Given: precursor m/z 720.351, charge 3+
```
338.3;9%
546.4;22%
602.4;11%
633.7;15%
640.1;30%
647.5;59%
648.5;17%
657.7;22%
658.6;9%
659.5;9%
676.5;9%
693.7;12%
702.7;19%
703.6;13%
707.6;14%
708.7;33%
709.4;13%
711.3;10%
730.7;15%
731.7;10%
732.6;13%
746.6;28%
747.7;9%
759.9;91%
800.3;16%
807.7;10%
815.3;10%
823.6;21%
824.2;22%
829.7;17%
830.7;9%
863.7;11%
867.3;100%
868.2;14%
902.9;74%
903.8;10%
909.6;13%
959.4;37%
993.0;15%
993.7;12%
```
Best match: VKDYLLMEEEYVTNQER
Probability correct: 0.90
Molecular formula: C94H147N23O33S | Theoretical neutral mass: 2158.0252 Da | Explained intensity: 25% | Bond coverage: 6 of 16
Labelled peaks:
- 546.4: y4
- 647.5: y5
- 746.6: y6
- 909.6: y7
- 732.6: b6
- 863.7: b7
- 707.6: b11++
- 807.7: b13++
- 640.1: y10-H2O++
- 648.5: y5 13C
- 747.7: y6 13C

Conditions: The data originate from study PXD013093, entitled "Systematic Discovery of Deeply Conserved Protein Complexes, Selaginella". Species: Selaginella moellendorffii. Experimental condition: run type: fraction series; material: green tissue; extract: native protein extract, size exclusion chromatography; fraction: SEC fraction 06. Protease used: trypsin. Mass spectrometer: Orbitrap Fusion Lumos. Fragments were measured at unit resolution, so match them within 0.5 m/z.